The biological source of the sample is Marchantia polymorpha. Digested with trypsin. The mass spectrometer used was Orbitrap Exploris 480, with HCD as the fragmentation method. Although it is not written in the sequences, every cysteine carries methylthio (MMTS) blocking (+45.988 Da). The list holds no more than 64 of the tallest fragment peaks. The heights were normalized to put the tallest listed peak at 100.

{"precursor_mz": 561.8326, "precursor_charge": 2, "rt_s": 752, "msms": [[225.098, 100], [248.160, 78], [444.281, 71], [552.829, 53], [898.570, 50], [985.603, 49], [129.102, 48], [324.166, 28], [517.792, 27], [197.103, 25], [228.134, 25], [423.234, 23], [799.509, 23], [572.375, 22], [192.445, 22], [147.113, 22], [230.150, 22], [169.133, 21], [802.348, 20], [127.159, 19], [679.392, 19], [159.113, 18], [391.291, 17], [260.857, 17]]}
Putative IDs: {"HSVVQKPVTK": "99%"}
Molecular formula: C50H87N15O14
Mass error: -4.5 ppm
Share of listed intensity explained: 80%
Bond coverage: 8 of 9
Organism: Marchantia polymorpha
Precursor neutral mass: 1121.651 Da
Residues whose order the peaks leave open: P7-V8
Peak labels:
| m/z | ion |
|---|---|
| 129.10 | y1-H2O |
| 147.11 | y1 |
| 197.10 | a2 |
| 225.10 | b2 |
| 228.13 | internal VQ |
| 230.15 | y2-H2O |
| 248.16 | y2 |
| 324.17 | b3 |
| 423.23 | b4 |
| 444.28 | y4 |
| 552.83 | precursor-H2O²⁺ |
| 572.38 | y5 |
| 679.39 | b6 |
| 799.51 | y7 |
| 898.57 | y8 |
| 985.60 | y9 |